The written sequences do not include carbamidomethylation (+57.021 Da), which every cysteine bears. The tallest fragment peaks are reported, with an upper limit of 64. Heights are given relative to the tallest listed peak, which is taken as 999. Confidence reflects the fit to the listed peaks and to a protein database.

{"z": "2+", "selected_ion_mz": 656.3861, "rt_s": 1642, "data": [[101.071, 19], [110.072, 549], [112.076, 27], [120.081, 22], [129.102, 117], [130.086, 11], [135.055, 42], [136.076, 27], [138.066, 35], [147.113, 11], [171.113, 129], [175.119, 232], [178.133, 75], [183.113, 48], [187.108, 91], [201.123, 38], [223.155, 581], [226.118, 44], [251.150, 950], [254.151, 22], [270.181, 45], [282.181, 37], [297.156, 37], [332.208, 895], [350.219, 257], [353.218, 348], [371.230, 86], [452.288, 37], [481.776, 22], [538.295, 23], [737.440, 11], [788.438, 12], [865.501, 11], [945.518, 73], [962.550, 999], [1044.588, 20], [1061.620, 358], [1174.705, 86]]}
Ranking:
  HLVPQALQLHR - confident
PTMs: none
Formula: C59H98N20O14
Theoretical neutral mass: 1310.7571 Da
Precursor mass error: +0.4 ppm
Share of listed intensity explained: 80%
Backbone bonds with an ion: 6 of 10
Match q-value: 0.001
Residues the ladder does not order: A6-H10
Labelled peaks: Q immonium 101.071 | H immonium 110.072 | y1 175.119 | a2 223.155 | int PQ 226.118 | b2 251.150 | int PQA 297.156 | b3-H2O 332.208 | b3 350.219 | y8²⁺ 481.776 | int PQALQ 538.295 | y6 737.440 | y7 865.501 | y8-NH3 945.518 | y8 962.550 | y9-NH3 1044.588 | y9 1061.620 | y10 1174.705

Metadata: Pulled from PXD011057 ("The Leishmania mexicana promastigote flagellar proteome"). Species: Leishmania mexicana MHOM/GT/2001/U1103. Calcium shock and shearing, sucrose gradient centrifugation, 1% octylglucoside soluble/insoluble split; SDS-PAGE lanes cut into eight gel slices, TCEP/iodoacetamide, PNGase F deglycosylation, trypsin digestion, C18 desalting; Ultimate 3000 RSLCnano coupled to Q Exactive Orbitrap. Sample conditions: run type: fraction series; time: promastigote stage; material: deflagellated cell bodies; extract: detergent-soluble (1% octylglucoside supernatant); fraction: gel slice 3. The peptides come from proteins digested with trypsin. The mass spectrometer used for acquisition was Q Exactive.